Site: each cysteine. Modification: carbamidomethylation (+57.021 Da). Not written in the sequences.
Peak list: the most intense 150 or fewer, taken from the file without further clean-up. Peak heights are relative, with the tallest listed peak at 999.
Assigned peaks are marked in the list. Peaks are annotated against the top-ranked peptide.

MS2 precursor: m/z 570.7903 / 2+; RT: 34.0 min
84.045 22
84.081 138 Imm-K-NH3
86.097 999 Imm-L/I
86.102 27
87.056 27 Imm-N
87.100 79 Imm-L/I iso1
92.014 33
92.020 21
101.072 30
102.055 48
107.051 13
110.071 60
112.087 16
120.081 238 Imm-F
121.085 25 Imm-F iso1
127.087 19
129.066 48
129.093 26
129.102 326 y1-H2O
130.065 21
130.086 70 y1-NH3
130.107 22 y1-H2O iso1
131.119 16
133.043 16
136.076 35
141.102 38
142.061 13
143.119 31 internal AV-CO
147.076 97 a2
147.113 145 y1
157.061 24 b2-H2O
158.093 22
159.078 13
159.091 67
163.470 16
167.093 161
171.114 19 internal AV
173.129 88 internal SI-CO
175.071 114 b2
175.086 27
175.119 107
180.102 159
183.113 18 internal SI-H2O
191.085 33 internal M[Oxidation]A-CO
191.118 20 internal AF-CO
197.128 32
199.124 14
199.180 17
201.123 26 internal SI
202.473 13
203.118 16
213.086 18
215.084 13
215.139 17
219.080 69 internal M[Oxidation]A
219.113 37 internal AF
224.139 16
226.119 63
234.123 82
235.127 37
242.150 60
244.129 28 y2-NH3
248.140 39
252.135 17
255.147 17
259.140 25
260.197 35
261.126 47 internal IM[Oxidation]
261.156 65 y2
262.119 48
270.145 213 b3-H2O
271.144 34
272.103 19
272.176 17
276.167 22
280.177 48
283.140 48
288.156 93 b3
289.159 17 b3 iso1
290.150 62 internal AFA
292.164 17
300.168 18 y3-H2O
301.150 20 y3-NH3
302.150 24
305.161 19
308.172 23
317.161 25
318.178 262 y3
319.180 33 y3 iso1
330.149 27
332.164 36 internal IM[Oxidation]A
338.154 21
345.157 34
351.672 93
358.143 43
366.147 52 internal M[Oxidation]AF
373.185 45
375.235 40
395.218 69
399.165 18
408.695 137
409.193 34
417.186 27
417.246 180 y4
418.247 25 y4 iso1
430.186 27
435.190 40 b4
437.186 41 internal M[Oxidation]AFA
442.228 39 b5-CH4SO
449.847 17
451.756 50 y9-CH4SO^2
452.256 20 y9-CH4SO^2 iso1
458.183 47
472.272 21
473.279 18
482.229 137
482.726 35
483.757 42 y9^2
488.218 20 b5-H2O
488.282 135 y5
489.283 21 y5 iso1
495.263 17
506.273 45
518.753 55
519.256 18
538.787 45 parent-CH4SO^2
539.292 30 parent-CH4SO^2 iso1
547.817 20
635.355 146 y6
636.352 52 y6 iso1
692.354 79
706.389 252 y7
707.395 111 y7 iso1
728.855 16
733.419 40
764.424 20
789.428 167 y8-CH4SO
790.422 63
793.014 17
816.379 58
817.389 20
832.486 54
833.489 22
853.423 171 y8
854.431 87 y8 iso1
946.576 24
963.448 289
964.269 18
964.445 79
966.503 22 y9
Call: SSIM[Oxidation]AFAVGNK
Posterior probability: 0.99
Alternatives: none
Monoisotopic mass: 1139.5645 Da | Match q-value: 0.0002 | Measured neutral mass: 1139.566 Da | Order not shown by the fragments: none

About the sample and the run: organism=Sus scrofa domesticus. Experimental condition: material: decellularized heart extracellular matrix hydrogel. The enzyme used for digestion was trypsin. Fragmentation was carried out by HCD, with Q Exactive HF as the instrument.